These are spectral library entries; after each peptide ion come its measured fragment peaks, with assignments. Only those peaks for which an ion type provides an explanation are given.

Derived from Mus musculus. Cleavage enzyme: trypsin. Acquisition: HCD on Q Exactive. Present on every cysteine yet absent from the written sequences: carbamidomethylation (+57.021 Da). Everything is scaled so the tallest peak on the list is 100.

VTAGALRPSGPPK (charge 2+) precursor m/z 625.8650
129.102,17% [y1-H2O]
130.086,11% [y1-NH3]
145.097,19% [int(TA-CO)]
147.113,13% [y1]
155.082,8% [int(GP)]
173.093,11% [int(TA)]
173.129,100% [a2]
183.113,65% [b2-H2O]
200.104,10% [int(AGA)]
201.124,64% [b2]
226.155,13% [y2-H2O]
244.165,28% [y2]
254.149,37% [b3-H2O]
301.152,10% [int(TAGA)]
341.220,37% [y3]
455.756,10% [b10++]
490.289,23% [y10++]
525.806,54% [y11++]
576.331,85% [y12++]
582.328,38% [y6]
616.856,14% [precursor-H2O++]
669.408,17% [b7]
738.424,17% [y7]
851.506,25% [y8]
853.498,9% [b9]
910.517,73% [b10]
922.532,20% [y9]
979.570,65% [y10]
1033.577,16% [y11-NH3]
1050.612,99% [y11]
Confidence: very strong

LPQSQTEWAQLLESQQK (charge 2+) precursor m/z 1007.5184
159.092,12% [immonium W]
183.150,25% [a2]
198.125,10% [int(PQ-CO)]
211.144,25% [b2]
216.098,24% [int(QS)]
226.119,69% [int(PQ)]
257.161,25% [y2-H2O]
258.144,32% [y2-NH3]
275.172,41% [y2]
295.139,9% [int(PQS-H2O)]
313.152,42% [int(PQS)]
339.203,29% [b3]
344.158,17% [int(QSQ)]
385.217,9% [y3-H2O]
403.229,13% [y3]
408.226,13% [b4-H2O]
426.235,15% [b4]
490.263,100% [y4]
536.283,15% [b5-H2O]
554.293,15% [b5]
601.297,12% [y5-H2O]
619.306,66% [y5]
671.298,20% [int(PQSQTE)]
732.387,60% [y6]
784.392,17% [b7]
845.471,52% [y7]
942.460,14% [y16-NH3++]
956.513,15% [y8-NH3]
973.528,23% [y8]
1041.496,13% [b9]
1044.568,47% [y9]
1169.564,19% [b10]
1170.560,24% [b10 isotope]
1230.657,45% [y10]
1359.678,23% [y11]
1460.742,27% [y12]
1461.738,33% [y12 isotope]
1675.826,30% [y14]
1676.843,40% [y14 isotope]
Confidence: very strong